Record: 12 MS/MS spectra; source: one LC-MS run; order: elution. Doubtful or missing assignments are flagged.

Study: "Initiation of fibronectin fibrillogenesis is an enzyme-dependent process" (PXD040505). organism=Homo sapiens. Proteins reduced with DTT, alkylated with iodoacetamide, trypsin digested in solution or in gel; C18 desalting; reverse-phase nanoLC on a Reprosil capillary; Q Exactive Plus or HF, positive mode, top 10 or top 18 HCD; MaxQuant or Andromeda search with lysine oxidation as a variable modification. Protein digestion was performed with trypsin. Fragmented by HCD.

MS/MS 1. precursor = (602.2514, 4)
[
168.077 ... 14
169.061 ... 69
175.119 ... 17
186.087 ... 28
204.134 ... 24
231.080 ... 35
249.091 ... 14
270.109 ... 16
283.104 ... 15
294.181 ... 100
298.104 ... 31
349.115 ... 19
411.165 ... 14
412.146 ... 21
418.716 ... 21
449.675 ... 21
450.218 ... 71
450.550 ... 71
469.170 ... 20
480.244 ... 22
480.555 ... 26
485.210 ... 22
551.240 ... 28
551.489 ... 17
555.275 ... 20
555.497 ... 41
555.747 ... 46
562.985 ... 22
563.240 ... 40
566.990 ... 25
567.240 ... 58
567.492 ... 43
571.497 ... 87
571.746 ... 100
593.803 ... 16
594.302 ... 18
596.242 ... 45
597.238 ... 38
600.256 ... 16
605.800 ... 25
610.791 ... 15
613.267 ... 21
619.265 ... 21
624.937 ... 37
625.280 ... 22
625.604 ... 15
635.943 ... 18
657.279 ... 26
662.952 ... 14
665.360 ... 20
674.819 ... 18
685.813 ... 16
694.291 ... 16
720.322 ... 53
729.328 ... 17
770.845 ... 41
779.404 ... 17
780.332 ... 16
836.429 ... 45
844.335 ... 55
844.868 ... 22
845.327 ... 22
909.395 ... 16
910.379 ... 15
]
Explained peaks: y2 +FK = 294.181, y4 +GE = 480.244, y6 +GK = 665.360, y7 +N = 779.404, y8 +G = 836.429, y8(2+) = 418.716, y10(2+) +C[+57.0215]L = 555.275, y11(2+) +T = 605.800, y12(2+) +C[+57.0215] = 685.813, y13(2+) +S = 729.328, b2 +QG = 186.087, y13-H2O(2+) = 720.322, b2-H2O = 168.077, b2-NH3 = 169.061, b3-NH3 = 298.104, b4-H2O = 411.165, b4-NH3 = 412.146, b5-NH3 = 469.170, b6-H2O = 596.242, internal-SC[+57.0215]T = 349.115
Candidate peptides:
#1 QGENGQM[+57.0215]M[+15.9949]SC[+57.0215]TC[+57.0215]LGNGKGEFK 65%

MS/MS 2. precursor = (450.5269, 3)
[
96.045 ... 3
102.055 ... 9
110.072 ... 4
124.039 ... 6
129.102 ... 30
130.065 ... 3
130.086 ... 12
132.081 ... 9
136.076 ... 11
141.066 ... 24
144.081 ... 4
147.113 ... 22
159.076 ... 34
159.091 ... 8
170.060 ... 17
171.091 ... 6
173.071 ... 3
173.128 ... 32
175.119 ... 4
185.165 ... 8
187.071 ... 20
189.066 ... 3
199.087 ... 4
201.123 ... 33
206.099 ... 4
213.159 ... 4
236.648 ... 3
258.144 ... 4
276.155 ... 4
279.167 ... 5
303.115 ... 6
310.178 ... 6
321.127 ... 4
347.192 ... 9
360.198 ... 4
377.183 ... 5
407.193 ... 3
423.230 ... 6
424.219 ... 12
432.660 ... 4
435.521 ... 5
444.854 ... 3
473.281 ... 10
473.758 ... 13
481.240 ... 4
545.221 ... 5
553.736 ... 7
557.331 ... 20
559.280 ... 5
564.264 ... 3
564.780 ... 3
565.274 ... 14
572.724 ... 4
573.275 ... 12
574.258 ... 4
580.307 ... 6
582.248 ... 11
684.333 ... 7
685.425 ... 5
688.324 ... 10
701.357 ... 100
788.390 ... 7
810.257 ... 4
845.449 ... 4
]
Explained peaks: y1 +K = 147.113, y2 +Y = 310.178, y3 +N = 424.219, y5 +GV = 580.307, y9(2+) = 582.248, y1-H2O = 129.102, y1-NH3 = 130.086, y3-NH3 = 407.193, b6-NH3 = 810.257, prec-NH3(3+) = 444.854, imm H = 110.072, imm Y = 136.076, imm W = 159.091
Candidate peptides:
#1 WC[+57.0215]H[+57.0215]DNGVNYK 40%
#2 [+57.0215]-WC[+57.0215]HDNGVNYK 15%
#3 WC[+57.0215]HD[+57.0215]NGVNYK 15%
These differ only in where the modification sits.

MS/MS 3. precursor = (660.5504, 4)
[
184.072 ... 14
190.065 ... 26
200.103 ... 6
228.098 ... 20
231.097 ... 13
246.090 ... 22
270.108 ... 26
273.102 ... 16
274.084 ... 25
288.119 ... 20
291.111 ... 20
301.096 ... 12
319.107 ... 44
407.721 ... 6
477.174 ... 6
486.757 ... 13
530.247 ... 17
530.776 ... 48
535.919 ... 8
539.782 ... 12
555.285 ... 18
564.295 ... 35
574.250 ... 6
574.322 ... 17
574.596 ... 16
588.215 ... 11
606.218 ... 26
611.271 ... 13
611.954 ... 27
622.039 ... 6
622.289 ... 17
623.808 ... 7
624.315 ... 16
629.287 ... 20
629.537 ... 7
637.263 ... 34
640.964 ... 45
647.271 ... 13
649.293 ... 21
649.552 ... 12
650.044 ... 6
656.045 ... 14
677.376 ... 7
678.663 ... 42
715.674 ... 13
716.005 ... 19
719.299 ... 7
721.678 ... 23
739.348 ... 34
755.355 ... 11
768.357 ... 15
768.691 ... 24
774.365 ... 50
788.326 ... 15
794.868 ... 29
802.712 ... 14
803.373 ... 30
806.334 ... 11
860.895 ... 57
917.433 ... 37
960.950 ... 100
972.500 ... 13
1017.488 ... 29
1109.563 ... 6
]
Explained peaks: y4 = 564.295, y5 +I = 677.376, y6(2+) +H = 407.721, y8 +GT = 972.500, y8(2+) = 486.757, y9 +H = 1109.563, y9(2+) = 555.285, y10(2+) +H = 623.808, y12(2+) +C[+57.0215]A = 739.348, y13(2+) +Q = 803.373, y13(3+) = 535.919, y14(2+) +D = 860.895, y15(2+) +L = 917.433, y15(3+) = 611.954, y16(2+) +S = 960.950, y16(3+) = 640.964, y17(2+) +L = 1017.488, y17(3+) = 678.663, y18(3+) +E = 721.678, y19(3+) +T = 755.355, y20(3+) +G = 774.365, b2 +[+57.0215]-C[+57.0215]T = 319.107, b4 +GT = 477.174, b5 +E = 606.218, b6 +L = 719.299, b7 +S = 806.334, y13-NH3(2+) = 794.868, b2-H2O = 301.096, b5-H2O = 588.215, b7-H2O = 788.326, a1 = 190.065, a2 = 291.111, prec-H2O(4+) = 656.045, internal-TE = 231.097, internal-GTE-H2O = 270.108, internal-GTE = 288.119
Candidate peptides:
#1 [+57.0215]-C[+57.0215]TGTELSLDQC[+57.0215]AHHGTHITC[+57.0215]KR 65%

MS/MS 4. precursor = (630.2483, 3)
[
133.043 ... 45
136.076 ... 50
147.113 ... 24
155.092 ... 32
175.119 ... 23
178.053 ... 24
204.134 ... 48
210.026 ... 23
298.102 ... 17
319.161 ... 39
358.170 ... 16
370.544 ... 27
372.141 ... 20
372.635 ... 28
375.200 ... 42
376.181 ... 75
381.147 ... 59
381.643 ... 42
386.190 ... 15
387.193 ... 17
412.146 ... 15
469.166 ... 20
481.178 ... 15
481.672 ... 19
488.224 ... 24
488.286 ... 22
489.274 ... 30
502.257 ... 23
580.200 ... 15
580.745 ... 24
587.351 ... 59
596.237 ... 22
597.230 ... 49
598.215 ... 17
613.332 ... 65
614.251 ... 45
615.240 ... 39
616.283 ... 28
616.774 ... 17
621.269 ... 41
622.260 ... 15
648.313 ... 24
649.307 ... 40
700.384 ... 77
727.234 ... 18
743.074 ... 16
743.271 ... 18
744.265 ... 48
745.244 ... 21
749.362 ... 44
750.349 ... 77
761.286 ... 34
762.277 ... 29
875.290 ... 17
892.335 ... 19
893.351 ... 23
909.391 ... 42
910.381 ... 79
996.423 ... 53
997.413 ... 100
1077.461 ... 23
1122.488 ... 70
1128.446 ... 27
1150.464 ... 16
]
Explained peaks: y1 +K = 147.113, y2 +G = 204.134, y3 +N[+0.9840] = 319.161, y4 +G = 376.181, y5 +L = 489.274, y6 +C[+57.0215] = 649.307, y7 +T = 750.349, y8 +C[+57.0215] = 910.381, y9 +S = 997.413, y10 +M = 1128.446, b6 = 614.251, b7 +M[+15.9949] = 761.286, b8 +M = 892.335, y4-H2O = 358.170, y8-NH3 = 893.351, b3-NH3 = 298.102, b4-NH3 = 412.146, b5-NH3 = 469.166, b6-H2O = 596.237, b6-NH3 = 597.230, b7-H2O = 743.271, b7-NH3 = 744.265, b8-NH3 = 875.290, imm C(cam) = 133.043
Candidate peptides:
#1 QGENGQM[+15.9949]MSC[+57.0215]TC[+57.0215]LGN[+0.9840]GK 95%
Theoretical neutral mass: 1887.7220 Da
Precursor error: +0.6 ppm

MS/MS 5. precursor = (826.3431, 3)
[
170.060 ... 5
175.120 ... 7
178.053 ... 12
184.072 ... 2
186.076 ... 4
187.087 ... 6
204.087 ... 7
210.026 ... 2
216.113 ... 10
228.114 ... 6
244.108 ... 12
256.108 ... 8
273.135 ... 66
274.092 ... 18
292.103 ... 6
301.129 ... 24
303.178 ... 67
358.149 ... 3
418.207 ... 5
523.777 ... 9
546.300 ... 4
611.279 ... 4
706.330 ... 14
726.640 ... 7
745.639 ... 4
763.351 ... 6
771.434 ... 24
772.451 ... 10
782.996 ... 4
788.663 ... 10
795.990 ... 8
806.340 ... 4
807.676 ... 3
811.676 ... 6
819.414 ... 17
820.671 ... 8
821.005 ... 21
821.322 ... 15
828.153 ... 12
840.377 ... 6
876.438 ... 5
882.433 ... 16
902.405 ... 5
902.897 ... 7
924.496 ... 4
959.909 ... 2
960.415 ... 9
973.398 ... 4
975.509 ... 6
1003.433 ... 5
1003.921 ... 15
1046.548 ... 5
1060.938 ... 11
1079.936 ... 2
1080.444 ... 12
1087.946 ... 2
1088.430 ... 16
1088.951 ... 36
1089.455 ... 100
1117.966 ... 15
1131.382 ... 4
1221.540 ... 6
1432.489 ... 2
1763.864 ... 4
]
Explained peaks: y1 +R = 175.120, y2 +Q = 303.178, y3 +D = 418.207, y4 +K = 546.300, y5 +C[+57.0215] = 706.330, y6 +I = 819.414, y8 +GV = 975.509, y9 +A = 1046.548, y9(2+) = 523.777, y15(2+) = 902.405, y16(2+) +D = 959.909, y17(2+) +S = 1003.433, y19(2+) +GN = 1088.951, b2 +[+57.0215]-GW = 301.129, b3 +G = 358.149, b19(2+) = 1087.946, y13-NH3(2+) = 763.351, y19-H2O(2+) = 1079.936, y19-NH3(2+) = 1080.444, a2 = 273.135, prec-NH3(3+) = 820.671, internal-WG-CO = 216.113, internal-WG = 244.108, prec-NH3(3+) 13C = 821.005
Candidate peptides:
#1 [+57.0215]-GWGNSDC[+57.0215]THDEDAGVIC[+57.0215]KDQR 60%

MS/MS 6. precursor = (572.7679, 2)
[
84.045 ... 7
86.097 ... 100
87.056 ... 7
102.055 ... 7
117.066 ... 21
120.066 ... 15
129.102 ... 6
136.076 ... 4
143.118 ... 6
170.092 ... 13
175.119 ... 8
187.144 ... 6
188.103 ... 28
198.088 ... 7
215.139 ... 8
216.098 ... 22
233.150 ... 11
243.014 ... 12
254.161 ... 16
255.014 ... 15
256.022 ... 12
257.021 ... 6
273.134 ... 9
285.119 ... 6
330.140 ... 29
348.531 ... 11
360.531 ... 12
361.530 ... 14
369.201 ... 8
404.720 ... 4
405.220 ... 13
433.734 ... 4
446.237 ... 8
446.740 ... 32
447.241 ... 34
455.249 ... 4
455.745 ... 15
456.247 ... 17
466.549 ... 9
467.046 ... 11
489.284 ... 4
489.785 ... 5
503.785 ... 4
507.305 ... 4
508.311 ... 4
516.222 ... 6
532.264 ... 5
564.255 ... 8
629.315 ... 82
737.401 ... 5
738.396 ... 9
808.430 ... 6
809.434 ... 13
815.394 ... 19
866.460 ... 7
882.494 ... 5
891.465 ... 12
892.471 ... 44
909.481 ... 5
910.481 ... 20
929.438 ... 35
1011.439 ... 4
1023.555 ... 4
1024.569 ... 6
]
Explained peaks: y1 +R = 175.119, y3 +GH = 369.201, y4 +Y = 532.264, y5 +P = 629.315, y6 +W = 815.394, y7 +N = 929.438, b2 +[+57.0215]-SA = 216.098, b3 +N = 330.140, b4 +W = 516.222, b2-H2O = 198.088, a1 = 117.066, a2 = 188.103, prec-NH3(2+) = 564.255, imm N = 87.056, imm Y = 136.076
Candidate peptides:
#1 [+57.0215]-SANWPYGHR 70%

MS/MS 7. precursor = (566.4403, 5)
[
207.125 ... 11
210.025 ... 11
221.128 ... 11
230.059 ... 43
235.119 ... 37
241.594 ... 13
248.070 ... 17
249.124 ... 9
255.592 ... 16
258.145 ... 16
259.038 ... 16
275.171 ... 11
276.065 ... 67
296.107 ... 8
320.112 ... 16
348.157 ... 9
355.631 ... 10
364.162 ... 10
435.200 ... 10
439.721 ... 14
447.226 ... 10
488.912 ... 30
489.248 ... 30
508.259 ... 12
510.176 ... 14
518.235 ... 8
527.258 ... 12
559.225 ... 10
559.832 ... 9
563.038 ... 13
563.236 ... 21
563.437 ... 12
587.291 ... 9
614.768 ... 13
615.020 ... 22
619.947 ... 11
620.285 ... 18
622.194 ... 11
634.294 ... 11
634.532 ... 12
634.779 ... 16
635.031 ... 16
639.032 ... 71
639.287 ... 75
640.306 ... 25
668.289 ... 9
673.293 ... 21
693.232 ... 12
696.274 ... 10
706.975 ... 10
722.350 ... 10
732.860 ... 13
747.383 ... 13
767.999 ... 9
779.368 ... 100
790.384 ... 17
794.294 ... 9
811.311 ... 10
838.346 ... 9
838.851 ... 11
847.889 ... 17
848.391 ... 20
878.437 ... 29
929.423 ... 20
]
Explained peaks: y2 +QK = 275.171, y5 +EQW[+3.9949] = 722.350, y6 +G = 779.368, y7 +V = 878.437, y7(2+) = 439.721, y10(2+) +TYH = 640.306, y12(2+) +GK = 732.860, y12(3+) = 488.912, y13(2+) +D = 790.384, y13(3+) = 527.258, y14(2+) +D = 847.889, y15(2+) +Y = 929.423, y15(3+) = 619.947, y16(3+) +C[+57.0215] = 673.293, y17(3+) +T = 706.975, b2 +C[+57.0215]D = 276.065, b4 +PH = 510.176, b4(2+) = 255.592, b5(2+) +E = 320.112, b6(2+) +A = 355.631, b7 +T = 811.311, y2-NH3 = 258.145, a2 = 248.070, prec-NH3(5+) = 563.038, internal-PH-CO = 207.125, internal-PH = 235.119, internal-PHE = 364.162, internal-PHEA = 435.200, internal-PHEATC[+57.0215] = 696.274, y12(3+) 13C = 489.248, prec-NH3(5+) 13C = 563.236, prec-NH3(5+) 13C2 = 563.437, y15(3+) 13C = 620.285, y14(2+) 13C = 848.391
Candidate peptides:
#1 C[+57.0215]DPHEATC[+57.0215]YDDGKTYHVGEQW[+3.9949]QK 85%
Theoretical neutral mass: 2827.1602 Da
Precursor error: +1.7 ppm

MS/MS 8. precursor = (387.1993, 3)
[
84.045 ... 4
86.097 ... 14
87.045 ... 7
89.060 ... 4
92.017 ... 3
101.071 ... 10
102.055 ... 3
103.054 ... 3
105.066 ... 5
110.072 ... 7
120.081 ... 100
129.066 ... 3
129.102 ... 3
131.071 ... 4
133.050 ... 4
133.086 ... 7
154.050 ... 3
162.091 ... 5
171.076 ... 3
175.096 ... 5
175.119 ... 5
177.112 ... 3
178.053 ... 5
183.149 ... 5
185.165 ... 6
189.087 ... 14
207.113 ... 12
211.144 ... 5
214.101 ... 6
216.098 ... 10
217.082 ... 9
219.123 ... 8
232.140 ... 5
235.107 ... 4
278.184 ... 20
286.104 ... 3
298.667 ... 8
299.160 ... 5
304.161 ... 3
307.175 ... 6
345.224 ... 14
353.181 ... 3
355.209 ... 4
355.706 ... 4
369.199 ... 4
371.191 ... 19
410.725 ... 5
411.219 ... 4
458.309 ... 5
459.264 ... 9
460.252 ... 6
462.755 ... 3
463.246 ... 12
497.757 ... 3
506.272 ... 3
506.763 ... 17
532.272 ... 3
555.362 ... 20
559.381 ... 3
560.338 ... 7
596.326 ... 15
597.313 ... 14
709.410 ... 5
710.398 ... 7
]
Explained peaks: y1 +R = 175.119, y2 +G = 232.140, y3 +L = 345.224, y4 +N = 459.264, y5 +H = 596.326, y5(2+) = 298.667, y6 +I = 709.410, y6(2+) = 355.209, y8(2+) +SQ[+0.9840] = 463.246, y9(2+) +S = 506.763, b2 +FS = 235.107, y7-NH3(2+) = 411.219, y9-H2O(2+) = 497.757, a2 = 207.113, internal-SQ[+0.9840]-CO = 189.087, internal-SQ[+0.9840] = 217.082, imm L/I = 86.097, imm H = 110.072, imm F = 120.081
Candidate peptides:
#1 FSSQ[+0.9840]IHNLGR 60%
#2 FSSQIHN[+0.9840]LGR 35%
These differ only in where the modification sits.

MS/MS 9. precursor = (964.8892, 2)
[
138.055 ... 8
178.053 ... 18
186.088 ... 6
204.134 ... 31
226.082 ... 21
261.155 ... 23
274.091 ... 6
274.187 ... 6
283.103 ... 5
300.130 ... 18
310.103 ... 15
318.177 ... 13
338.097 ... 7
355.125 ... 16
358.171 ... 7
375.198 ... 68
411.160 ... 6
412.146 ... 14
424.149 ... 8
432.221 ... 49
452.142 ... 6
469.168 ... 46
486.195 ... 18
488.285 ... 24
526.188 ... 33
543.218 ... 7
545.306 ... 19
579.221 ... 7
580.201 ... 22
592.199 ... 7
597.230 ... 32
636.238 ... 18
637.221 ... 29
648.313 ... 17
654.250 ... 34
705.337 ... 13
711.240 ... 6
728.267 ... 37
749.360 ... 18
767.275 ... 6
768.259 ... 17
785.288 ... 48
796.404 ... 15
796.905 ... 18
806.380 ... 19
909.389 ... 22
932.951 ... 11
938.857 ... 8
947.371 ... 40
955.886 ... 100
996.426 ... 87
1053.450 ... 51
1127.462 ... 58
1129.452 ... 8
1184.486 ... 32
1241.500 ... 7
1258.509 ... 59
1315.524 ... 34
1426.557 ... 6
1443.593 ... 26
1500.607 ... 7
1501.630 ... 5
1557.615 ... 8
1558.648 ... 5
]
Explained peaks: y2 +GK = 204.134, y3 +N = 318.177, y4 +G = 375.198, y5 +L = 488.285, y6 +C[+57.0215] = 648.313, y7 +T = 749.360, y8 +C[+57.0215] = 909.389, y9 +S = 996.426, y10 +M = 1127.462, y11 +M = 1258.509, y13 +GQ = 1443.593, y14 +N = 1557.615, b2 +QG = 186.088, b4 +E[+57.0215]N = 486.195, b5 +G = 543.218, y4-NH3 = 358.171, y13-NH3 = 1426.557, b3-NH3 = 355.125, b4-NH3 = 469.168, b5-NH3 = 526.188, b6-NH3 = 654.250, b7-NH3 = 785.288, prec-H2O(2+) = 955.886, internal-NGQ = 300.130
Candidate peptides:
#1 QGE[+57.0215]NGQMMSC[+57.0215]TC[+57.0215]LGNGK 45%
#2 [+57.0215]-QGENGQMMSC[+57.0215]TC[+57.0215]LGNGK 5%
These differ only in where the modification sits.

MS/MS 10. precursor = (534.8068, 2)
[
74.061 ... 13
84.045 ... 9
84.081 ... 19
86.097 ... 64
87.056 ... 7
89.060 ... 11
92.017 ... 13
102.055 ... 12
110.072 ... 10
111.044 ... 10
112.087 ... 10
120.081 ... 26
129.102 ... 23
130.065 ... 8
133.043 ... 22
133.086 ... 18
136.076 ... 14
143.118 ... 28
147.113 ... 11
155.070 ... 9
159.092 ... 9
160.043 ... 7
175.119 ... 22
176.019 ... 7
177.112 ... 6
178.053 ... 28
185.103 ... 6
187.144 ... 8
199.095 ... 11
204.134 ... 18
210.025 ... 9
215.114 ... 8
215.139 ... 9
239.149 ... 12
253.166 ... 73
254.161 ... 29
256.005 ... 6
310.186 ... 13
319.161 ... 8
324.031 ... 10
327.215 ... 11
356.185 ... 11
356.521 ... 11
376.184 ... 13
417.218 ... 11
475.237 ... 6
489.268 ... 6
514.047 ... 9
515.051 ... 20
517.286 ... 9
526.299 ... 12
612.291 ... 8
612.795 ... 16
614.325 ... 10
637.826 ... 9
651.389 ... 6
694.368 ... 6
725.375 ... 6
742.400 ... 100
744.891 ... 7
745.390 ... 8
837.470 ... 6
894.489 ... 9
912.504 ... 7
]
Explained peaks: y1 +R = 175.119, y4 +GWG = 475.237, y7 +PAV = 742.400, b2 +[+57.0215]-IR = 327.215, b6 = 651.389, b7 +W = 837.470, b8 +G = 894.489, y2-NH3 = 215.114, y7-NH3 = 725.375, b2-NH3 = 310.186, b4-H2O(2+) = 239.149, a1 = 143.118, prec-NH3(2+) = 526.299, imm L/I = 86.097, imm R-NH3 = 112.087, imm W = 159.092
Candidate peptides:
#1 [+57.0215]-IRPAVGWGR 50%

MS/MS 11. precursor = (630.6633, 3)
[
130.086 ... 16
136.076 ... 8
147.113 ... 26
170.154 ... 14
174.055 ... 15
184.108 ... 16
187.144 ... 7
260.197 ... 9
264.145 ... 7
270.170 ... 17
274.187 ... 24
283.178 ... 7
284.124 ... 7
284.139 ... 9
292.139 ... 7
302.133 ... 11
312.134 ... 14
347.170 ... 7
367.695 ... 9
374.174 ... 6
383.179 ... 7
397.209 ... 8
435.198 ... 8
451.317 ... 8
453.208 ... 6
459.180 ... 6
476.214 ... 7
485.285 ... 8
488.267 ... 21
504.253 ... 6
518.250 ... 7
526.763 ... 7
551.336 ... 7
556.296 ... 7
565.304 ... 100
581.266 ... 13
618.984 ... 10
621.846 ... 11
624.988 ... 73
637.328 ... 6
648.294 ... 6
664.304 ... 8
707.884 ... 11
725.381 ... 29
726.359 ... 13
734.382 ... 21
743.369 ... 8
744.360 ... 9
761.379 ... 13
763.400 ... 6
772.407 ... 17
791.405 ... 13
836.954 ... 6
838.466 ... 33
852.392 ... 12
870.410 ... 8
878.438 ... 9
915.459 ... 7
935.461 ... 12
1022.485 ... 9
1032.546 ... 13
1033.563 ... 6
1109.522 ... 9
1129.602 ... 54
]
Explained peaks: y1 +K = 147.113, y2 +I = 260.197, y6 = 725.381, y7 +L = 838.466, y8(2+) +H = 488.267, y9 +G = 1032.546, y10 +P = 1129.602, y10(2+) = 565.304, y11(2+) +I = 621.846, y13(2+) +AT = 707.884, y14(2+) +E = 772.407, b2 +W[+31.9898]K = 347.170, b3 +E = 476.214, b5 +AT = 648.294, b6 +I = 761.379, b8 +PG = 915.459, b9(2+) +H = 526.763, y1-NH3 = 130.086, y10-H2O(2+) = 556.296, y14-H2O(2+) = 763.400, b6-H2O = 743.369, b6-NH3 = 744.360, b9-NH3(2+) = 518.250, prec-NH3(3+) = 624.988, internal-EAT-H2O = 284.124, internal-PGH = 292.139, internal-EAT = 302.133, imm Y = 136.076
Candidate peptides:
#1 W[+31.9898]KEATIPGHLNSYTIK 90%
Theoretical neutral mass: 1888.9683 Da
Precursor error: -0.1 ppm

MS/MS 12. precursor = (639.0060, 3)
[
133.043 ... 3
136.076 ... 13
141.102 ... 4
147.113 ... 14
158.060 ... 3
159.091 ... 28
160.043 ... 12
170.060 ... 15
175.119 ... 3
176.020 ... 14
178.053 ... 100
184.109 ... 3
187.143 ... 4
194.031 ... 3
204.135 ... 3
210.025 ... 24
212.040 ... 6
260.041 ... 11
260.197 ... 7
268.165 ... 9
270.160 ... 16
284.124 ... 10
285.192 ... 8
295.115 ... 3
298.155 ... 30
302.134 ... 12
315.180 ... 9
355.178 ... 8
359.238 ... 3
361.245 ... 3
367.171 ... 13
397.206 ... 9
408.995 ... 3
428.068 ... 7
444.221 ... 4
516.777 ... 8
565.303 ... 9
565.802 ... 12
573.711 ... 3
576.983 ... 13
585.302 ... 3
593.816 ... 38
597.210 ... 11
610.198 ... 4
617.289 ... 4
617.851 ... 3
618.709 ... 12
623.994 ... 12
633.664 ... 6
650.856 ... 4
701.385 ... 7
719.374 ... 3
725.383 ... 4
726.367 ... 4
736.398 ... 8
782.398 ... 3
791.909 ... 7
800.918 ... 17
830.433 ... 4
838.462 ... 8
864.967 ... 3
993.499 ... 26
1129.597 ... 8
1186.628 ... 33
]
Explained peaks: y1 +K = 147.113, y2 +I = 260.197, y3 +T = 361.245, y6 +NSY = 725.383, y7 +L = 838.462, y8(2+) +H[+57.0215] = 516.777, y10 +PG = 1186.628, y10(2+) = 593.816, y13(2+) +ATI = 736.398, y14(2+) +E = 800.918, y15(2+) +K = 864.967, y15(3+) = 576.983, b2 +WK = 315.180, b3 +E = 444.221, y10-NH3(2+) = 585.302, y14-H2O(2+) = 791.909, b2-NH3 = 298.155, internal-IPG = 268.165, internal-EAT-H2O = 284.124, internal-EAT = 302.134, imm Y = 136.076, imm W = 159.091
Candidate peptides:
#1 WKEATIPGH[+57.0215]LNSYTIK 70%